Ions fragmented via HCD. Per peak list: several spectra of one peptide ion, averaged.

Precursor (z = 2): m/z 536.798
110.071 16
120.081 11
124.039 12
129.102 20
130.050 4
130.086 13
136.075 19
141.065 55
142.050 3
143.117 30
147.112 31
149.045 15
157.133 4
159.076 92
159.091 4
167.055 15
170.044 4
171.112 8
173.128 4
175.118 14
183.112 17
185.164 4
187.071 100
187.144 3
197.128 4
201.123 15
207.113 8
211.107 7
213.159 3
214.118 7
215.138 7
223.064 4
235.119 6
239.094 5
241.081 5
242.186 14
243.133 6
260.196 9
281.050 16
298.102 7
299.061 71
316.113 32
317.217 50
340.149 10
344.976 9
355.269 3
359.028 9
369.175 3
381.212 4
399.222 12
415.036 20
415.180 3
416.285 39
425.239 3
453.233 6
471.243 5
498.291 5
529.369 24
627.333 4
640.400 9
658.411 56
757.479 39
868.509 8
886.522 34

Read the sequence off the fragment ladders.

The precursor is at m/z 536.798, its charge is 2+, and its neutral mass is 1071.581 Da.

The y ladder begins at 19.018 (water plus a proton) and is read from the C-terminus:
y1 147.112: +128.094 = K
y2 260.196: +113.084 = L/I
y3 317.217: +57.021 = G
y4 416.285: +99.068 = V
y5 529.369: +113.084 = L/I
y6 658.411: +129.042 = E
y7 757.479: +99.068 = V
y8 886.522: +129.043 = E
From: last y ion; to: whole peptide (MH+); difference: 186.07 = a gap that fits W, or A + D, or E + G (order open)

From a start of one proton (1.007), the b ions read from the N-terminal end:
b 187.071: +186.064 = a gap that fits W, or A + D, or E + G (order open)
b 316.113: +129.042 = E
b 415.180: +99.067 = V

These singly charged ions give only part of the sequence: [186.064]EVELVGLK. I and L are not distinguished.

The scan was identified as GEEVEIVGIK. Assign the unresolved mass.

186.064: GE, 186.064 by calculation
Calculated mass 1071.581 Da; observed 1071.581 Da.

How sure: 99%
Ion assignments:
m/z 129.102: y1-H2O
m/z 130.086: y1-NH3
m/z 143.117: internal-GI-CO
m/z 147.112: y1
m/z 159.076: a2
m/z 171.112: internal-GI
m/z 185.164: internal-IV-CO
m/z 187.071: b2
m/z 213.159: internal-IV
m/z 215.138: internal-EI-CO
m/z 242.186: y2-H2O
m/z 243.133: internal-EI
m/z 260.196: y2
m/z 298.102: b3-H2O
m/z 316.113: b3
m/z 317.217: y3
m/z 399.222: internal-EIVG
m/z 415.180: b4
m/z 416.285: y4
m/z 471.243: internal-EVEI
m/z 529.369: y5
m/z 640.400: y6-H2O
m/z 658.411: y6
m/z 757.479: y7
m/z 868.509: y8-H2O
m/z 886.522: y8